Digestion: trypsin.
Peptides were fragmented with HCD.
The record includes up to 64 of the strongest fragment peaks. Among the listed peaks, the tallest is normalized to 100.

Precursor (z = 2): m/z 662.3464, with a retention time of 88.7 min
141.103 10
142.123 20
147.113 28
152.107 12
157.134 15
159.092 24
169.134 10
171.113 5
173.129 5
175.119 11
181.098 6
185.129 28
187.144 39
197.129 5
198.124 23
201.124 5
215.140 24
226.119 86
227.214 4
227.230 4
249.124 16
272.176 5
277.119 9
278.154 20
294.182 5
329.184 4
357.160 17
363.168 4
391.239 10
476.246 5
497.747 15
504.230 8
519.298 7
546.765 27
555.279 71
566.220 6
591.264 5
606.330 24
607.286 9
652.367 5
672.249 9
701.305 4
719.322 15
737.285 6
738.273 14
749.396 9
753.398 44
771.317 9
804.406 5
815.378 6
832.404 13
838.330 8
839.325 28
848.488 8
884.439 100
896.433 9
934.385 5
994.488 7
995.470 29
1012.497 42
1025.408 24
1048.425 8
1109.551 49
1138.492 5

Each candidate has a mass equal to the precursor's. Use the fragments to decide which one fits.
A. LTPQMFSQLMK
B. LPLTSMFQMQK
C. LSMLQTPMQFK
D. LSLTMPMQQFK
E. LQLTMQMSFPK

Answer: A
Looking at matched b and y ions, we get 11 for A, 1 for B, 3 for C, 3 for D and 2 for E.

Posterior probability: 99%
Identified fragments:
884.439: y7
226.119: internal-PQ
555.279: y9 2+
1109.551: y9
753.398: y6
1012.497: y8
187.144: a2
995.470: y8-NH3
147.113: y1
546.765: y9-NH3 2+
215.140: b2
606.330: y5
198.124: internal-PQ-CO
278.154: y2
357.160: internal-PQM
719.322: internal-PQMFSQ
497.747: y8-H2O 2+
391.239: y3
504.230: internal-PQMF
994.488: y8-H2O
519.298: y4
197.129: b2-H2O
294.182: b3-H2O
591.264: internal-PQMFS
329.184: internal-SQL
363.168: internal-FSQ